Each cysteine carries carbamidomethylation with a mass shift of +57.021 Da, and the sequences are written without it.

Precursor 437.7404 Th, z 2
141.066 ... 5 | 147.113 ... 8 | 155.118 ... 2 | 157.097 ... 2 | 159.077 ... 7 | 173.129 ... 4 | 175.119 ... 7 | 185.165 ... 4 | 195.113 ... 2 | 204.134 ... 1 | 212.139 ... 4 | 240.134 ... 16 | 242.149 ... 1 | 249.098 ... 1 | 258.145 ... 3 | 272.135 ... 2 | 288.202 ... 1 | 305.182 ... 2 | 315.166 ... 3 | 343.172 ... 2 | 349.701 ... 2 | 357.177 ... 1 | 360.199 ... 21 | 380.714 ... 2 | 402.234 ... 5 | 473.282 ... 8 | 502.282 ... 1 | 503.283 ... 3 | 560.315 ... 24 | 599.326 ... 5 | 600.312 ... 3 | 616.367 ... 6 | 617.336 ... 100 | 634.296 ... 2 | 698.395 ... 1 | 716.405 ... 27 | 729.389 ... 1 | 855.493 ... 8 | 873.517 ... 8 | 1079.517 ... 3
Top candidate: ASVGSINAR
Match probability: 50%
Other possibilities: GTVGSIANR, probability 40%
More than one sequence is compatible with the scan.
Peaks accounted for, assuming the first:
141.066 ... 5 b2-H2O | 147.113 ... 8 n/a | 155.118 ... 2 n/a | 157.097 ... 2 int(VG) | 159.077 ... 7 b2 | 173.129 ... 4 n/a | 175.119 ... 7 y1 | 185.165 ... 4 n/a | 195.113 ... 2 n/a | 204.134 ... 1 n/a | 212.139 ... 4 n/a | 240.134 ... 16 b3-H2O | 242.149 ... 1 n/a | 249.098 ... 1 n/a | 258.145 ... 3 b3 | 272.135 ... 2 n/a | 288.202 ... 1 n/a | 305.182 ... 2 n/a | 315.166 ... 3 b4 | 343.172 ... 2 y3-NH3 | 349.701 ... 2 y7-H2O 2+ | 357.177 ... 1 n/a | 360.199 ... 21 y3 | 380.714 ... 2 n/a | 402.234 ... 5 n/a | 473.282 ... 8 y4 | 502.282 ... 1 n/a | 503.283 ... 3 n/a | 560.315 ... 24 y5 | 599.326 ... 5 y6-H2O | 600.312 ... 3 y6-NH3 | 616.367 ... 6 n/a | 617.336 ... 100 y6 | 634.296 ... 2 n/a | 698.395 ... 1 y7-H2O | 716.405 ... 27 y7 | 729.389 ... 1 n/a | 855.493 ... 8 n/a | 873.517 ... 8 n/a | 1079.517 ... 3 n/a

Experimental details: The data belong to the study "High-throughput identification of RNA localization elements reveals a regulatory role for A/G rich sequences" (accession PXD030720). Sample species: Mus musculus. Recorded for this sample: material: RNA pull-down eluate from differentiated neuronal cell lysate; extract: desthiobiotinylated RNA affinity purification. enzyme=trypsin. Instrument used: Q Exactive HF. Processing: isotope clusters collapsed and converted to charge 1; other peaks left as measured.